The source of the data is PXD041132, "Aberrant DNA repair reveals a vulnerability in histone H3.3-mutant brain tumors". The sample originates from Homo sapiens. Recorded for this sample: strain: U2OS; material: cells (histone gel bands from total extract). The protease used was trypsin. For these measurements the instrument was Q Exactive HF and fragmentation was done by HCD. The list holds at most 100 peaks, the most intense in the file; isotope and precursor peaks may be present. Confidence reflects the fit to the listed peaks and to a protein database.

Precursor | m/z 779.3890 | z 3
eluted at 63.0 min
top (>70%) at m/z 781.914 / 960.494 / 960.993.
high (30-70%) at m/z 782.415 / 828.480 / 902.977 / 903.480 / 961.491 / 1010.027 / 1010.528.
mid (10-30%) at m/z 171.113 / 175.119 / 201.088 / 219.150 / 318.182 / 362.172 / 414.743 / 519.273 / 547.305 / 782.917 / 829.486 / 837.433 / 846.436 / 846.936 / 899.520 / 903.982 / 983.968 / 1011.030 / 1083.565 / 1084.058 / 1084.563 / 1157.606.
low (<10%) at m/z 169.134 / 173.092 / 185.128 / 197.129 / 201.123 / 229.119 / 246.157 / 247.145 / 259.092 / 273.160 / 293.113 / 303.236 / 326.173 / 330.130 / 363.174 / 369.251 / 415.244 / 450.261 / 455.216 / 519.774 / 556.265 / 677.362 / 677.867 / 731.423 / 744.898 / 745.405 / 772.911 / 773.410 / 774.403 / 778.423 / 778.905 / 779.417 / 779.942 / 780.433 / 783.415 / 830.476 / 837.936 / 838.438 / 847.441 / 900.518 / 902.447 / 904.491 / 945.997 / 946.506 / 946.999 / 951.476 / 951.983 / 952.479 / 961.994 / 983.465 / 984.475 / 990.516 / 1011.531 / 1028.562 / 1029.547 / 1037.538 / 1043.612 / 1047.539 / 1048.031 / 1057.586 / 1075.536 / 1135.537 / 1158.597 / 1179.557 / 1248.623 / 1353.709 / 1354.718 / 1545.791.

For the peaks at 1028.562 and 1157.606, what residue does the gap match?
The gap comes to 129.044. The residue that fits is glutamate (E), residue mass 129.043.

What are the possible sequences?
AEEYEFLTPVEEAPK(prop)GMLAR - fairly confident

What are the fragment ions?
175.119: y1 +R; 246.157: y2 +A; 547.305: y5 +GML; 731.423: y6 +K(prop); 828.480: y7 +P; 414.743: y7 2+; 899.520: y8 +A; 450.261: y8 2+; 1028.562: y9 +E; 1157.606: y10 +E; 1353.709: y12 +PV; 677.362: y12 2+; 201.088: b2 +AE; 330.130: b3 +E; 1179.557: b10; 173.092: a2; 326.173: internal PVE; 455.216: internal PVEE; 415.244: y7 2+ isotope; 677.867: y12 2+ isotope; 829.486: y7 isotope; 900.518: y8 isotope; 1354.718: y12 isotope

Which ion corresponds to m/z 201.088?
Assignment for m/z 201.088: b2, i.e. the first 2 residues (AE), charge 1+.